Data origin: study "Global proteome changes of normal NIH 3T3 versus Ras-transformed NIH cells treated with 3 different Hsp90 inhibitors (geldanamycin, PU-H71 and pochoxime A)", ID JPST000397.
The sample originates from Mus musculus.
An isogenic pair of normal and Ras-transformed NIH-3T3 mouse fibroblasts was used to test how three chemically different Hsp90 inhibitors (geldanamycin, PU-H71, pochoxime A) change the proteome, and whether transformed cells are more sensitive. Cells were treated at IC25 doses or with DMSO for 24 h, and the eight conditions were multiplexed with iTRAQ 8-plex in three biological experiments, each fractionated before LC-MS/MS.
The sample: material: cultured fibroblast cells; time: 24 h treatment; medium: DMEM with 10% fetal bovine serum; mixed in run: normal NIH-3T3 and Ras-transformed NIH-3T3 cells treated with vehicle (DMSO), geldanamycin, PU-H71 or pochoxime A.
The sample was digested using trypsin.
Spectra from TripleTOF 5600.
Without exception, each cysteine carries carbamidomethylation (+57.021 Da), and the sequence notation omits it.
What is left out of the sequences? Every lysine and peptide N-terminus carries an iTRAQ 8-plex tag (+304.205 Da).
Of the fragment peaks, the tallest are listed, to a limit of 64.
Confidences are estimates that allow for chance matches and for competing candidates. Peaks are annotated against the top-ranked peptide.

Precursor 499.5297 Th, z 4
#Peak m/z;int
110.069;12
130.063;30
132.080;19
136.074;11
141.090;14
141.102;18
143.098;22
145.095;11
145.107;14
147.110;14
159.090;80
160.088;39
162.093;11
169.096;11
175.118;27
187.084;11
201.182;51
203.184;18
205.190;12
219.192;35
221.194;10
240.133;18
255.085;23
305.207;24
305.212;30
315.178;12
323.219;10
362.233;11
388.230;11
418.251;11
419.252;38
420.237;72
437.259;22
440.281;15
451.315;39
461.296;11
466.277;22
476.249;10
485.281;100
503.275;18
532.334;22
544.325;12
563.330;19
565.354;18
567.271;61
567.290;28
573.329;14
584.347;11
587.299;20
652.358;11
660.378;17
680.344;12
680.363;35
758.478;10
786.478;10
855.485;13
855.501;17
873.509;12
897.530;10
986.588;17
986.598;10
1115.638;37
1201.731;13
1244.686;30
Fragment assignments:
mz,ion
159.09,imm W
305.21,tag ion
437.26,b_5 2+
451.32,y_1
485.28,b_6-NH3 2+
565.35,y_2
573.33,b_2-NH3
758.48,a_4
786.48,b_4
855.50,b_5-H2O
873.51,b_5
986.60,b_6
1115.64,b_7
1244.69,b_8
Call: REPVSLEEWNK
Assignment confidence: firm, 99%
PTMs: only the fixed ones
Elemental formula: C75[13C]14H143N23[15N]2O26
Matched intensity: 30%
Bonds covered: 7 of 10
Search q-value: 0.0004
From protein: TBC1 domain family member 15 (Tbc1d15, Q9CXF4)
Position in protein: 297-307
Protein's organism: Mus musculus
Observed mass: 1994.090 Da
Stretches of unproven order: R1-V4